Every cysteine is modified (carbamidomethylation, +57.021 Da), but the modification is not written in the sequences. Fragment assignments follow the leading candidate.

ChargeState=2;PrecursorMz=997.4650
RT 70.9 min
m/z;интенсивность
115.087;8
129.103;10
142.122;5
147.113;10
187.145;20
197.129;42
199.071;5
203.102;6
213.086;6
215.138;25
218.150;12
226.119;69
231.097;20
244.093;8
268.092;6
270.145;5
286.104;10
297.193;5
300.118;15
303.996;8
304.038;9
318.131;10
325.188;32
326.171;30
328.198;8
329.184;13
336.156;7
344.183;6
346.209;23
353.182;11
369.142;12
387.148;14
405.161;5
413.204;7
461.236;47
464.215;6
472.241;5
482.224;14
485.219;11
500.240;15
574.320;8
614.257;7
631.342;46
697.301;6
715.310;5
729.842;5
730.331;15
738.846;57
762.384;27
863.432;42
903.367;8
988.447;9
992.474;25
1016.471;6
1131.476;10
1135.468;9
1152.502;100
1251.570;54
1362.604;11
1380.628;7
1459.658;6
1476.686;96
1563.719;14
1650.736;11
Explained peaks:
147.113: y1
218.150: y2
346.209: y3
461.236: y4
574.320: y5
631.342: y6
762.384: y7
863.432: y8
992.474: y9
1152.502: y10
1251.570: y11
1476.686: y13
738.846: y13 2+
1563.719: y14
1650.736: y15
215.138: b2
344.183: b3
129.103: y1-H2O
328.198: y3-H2O
329.184: y3-NH3
1135.468: y10-NH3
1362.604: y12-NH3
1459.658: y13-NH3
729.842: y13-H2O 2+
730.331: y13-NH3 2+
197.129: b2-H2O
326.171: b3-H2O
413.204: b4-H2O
500.240: b5-H2O
187.145: a2
988.447: p-H2O 2+
203.102: int. TE-CO
213.086: int. TE-H2O
226.119: int. PQ
231.097: int. TE
244.093: int. DQ
300.118: int. TES-H2O
318.131: int. TES
325.188: int. PQV
405.161: int. TESS
485.219: int. PQVC
614.257: int. PQVCE
715.310: int. PQVCET
Likeliest peptide: ITESSPQVCETMGIDQAK (confidence 0.99)
Mods: only the fixed ones
Formula: C81H136N22O32S2
Explained intensity: 86%
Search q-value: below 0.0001
Neutral mass: 1992.915 Da

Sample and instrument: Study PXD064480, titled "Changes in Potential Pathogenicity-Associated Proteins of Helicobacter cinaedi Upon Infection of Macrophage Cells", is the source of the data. The sample was obtained from Helicobacter cinaedi CCUG 18818 = ATCC BAA-847. The proteins underwent trypsin digestion. Instrument: Q Exactive HF.